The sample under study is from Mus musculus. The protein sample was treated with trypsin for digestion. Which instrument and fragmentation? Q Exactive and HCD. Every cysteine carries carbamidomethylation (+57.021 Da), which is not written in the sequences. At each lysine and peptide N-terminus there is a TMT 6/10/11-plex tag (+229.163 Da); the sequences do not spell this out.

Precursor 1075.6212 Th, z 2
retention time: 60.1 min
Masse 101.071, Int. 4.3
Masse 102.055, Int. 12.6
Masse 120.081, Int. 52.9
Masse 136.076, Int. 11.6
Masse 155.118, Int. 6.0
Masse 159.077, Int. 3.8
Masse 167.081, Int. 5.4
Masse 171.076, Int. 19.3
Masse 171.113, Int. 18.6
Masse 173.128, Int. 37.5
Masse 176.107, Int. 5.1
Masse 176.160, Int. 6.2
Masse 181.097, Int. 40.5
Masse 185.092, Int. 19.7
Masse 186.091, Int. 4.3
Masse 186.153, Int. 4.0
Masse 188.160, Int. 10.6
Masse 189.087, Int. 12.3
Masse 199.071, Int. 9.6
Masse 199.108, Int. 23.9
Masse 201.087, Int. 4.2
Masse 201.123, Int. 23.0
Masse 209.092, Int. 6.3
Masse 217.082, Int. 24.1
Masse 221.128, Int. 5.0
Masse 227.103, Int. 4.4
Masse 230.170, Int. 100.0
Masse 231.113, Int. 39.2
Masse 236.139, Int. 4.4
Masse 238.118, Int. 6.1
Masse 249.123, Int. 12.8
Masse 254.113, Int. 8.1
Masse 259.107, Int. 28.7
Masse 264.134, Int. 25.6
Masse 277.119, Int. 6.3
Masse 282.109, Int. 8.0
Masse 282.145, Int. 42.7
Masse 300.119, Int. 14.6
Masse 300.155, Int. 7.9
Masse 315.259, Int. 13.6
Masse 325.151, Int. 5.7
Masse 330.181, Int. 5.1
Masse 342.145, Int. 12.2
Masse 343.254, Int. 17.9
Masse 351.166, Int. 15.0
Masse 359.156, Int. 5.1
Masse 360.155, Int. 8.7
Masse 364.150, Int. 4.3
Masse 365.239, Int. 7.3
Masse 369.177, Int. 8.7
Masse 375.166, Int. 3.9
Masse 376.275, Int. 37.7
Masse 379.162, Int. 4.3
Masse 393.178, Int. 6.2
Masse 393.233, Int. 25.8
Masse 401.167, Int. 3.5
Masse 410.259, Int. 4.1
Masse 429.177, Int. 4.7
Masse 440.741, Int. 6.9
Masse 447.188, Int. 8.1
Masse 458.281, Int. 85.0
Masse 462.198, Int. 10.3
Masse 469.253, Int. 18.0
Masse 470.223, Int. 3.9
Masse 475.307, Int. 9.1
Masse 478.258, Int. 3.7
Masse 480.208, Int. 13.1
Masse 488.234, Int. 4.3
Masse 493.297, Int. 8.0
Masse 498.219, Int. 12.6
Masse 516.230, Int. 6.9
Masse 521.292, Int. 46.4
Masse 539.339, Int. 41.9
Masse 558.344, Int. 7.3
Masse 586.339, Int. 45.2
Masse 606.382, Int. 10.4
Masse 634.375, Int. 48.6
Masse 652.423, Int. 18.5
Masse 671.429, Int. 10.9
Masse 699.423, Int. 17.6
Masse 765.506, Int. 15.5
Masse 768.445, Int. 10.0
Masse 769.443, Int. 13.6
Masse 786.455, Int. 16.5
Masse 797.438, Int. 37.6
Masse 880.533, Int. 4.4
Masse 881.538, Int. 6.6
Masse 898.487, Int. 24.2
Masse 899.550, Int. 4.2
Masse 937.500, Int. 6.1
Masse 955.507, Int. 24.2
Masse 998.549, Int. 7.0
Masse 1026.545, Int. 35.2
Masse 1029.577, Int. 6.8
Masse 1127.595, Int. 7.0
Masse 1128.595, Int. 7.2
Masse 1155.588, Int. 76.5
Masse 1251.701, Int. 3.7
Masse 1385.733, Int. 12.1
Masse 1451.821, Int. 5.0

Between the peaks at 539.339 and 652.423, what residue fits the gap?
The two peaks differ by 113.084; this matches leucine or isoleucine (L/I), residue mass 113.084.

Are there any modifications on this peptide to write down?
The answer is no.

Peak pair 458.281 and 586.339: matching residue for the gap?
Observed difference: 128.058. Matching residue: glutamine (Q). Residue mass: 128.059.

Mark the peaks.
376.275  y1 +K
539.339  y2 +Y
652.423  y3 +I
765.506  y4 +I
880.533  y5 +D
1251.701  y8 +EEL
1451.821  y10 +SI
343.254  b1 +I
458.281  b2 +D
586.339  b3 +Q
699.423  b4 +I
786.455  b5 +S
1385.733  b10
768.445  b5-H2O
315.259  a1
558.344  a3
671.429  a4
101.071  imm(Q)
102.055  imm(E)
136.076  imm(Y)
230.170  cleaved tag

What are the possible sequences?
IDQISIEELDIIYK
Conf.: 99%

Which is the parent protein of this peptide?
Developmentally-regulated GTP-binding protein 1 (Drg1, P32233), residues 250 to 263.

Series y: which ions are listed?
y1, y2, y3, y4, y5, y8 and y10.

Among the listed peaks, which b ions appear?
b1, b2, b3, b4, b5 and b10.

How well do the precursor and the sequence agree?
The expected m/z is 1075.6217, making the error -0.4 ppm.